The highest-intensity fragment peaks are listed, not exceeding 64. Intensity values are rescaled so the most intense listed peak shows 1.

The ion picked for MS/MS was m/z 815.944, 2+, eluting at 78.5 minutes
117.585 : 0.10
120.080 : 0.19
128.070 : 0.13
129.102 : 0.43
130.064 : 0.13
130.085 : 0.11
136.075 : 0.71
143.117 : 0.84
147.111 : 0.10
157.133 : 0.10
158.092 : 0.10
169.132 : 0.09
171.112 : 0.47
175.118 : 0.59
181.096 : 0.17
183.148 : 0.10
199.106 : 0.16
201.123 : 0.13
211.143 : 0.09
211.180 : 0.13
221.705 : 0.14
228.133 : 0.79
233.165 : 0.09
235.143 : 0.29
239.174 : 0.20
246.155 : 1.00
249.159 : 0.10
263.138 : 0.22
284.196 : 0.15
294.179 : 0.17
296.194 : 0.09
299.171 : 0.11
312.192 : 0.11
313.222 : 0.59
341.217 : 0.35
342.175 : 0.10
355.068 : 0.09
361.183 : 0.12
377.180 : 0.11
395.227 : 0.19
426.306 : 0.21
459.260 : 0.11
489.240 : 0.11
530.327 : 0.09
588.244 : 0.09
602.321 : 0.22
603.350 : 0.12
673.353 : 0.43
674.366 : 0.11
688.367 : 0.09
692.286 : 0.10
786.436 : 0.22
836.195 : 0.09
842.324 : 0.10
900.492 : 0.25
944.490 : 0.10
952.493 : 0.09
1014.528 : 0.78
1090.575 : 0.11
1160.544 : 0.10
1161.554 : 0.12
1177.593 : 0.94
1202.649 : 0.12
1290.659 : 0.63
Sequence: GLGILYNNLALQDAR
Confidence: 99%
Modifications: none | Elemental formula: C72H119N21O22 | Monoisotopic mass: 1629.8839 Da | Bonds covered: 13 of 14 | Source protein: Uncharacterized protein (NITMOv2_2444, A0A0K2GE28) | Location: 120-134 | Protein's organism: Nitrospira moscoviensis | Observed mass: 1629.873 Da
Peak annotations: 136.075: immonium Y, 143.117: a2+, 158.092: y1-NH3+, 171.112: b2+, 175.118: y1+, 228.133: b3+, 246.155: y2+, 284.196: LGI internal, 299.171: NLA internal, 313.222: a4+, 341.217: b4+, 342.175: NNL internal, 361.183: y3+, 489.240: y4+, 602.321: y5+, 673.353: y6+, 786.436: y7+, 900.492: y8+, 1014.528: y9+, 1177.593: y10+, 1290.659: y11+

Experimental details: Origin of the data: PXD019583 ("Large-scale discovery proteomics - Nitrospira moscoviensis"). The material is from Nitrospira moscoviensis. Sample conditions: run type: fraction series; strain: M-1; genome: NZ_CP011801.1; material: cells; medium: NOB mineral salts medium with nitrite; setting: membrane bioreactor, steady state; extract: soluble protein fraction, high pH reversed-phase fractionated; fraction: high pH fraction 6. Proteins were proteolysed with trypsin. Instrument used: Q Exactive.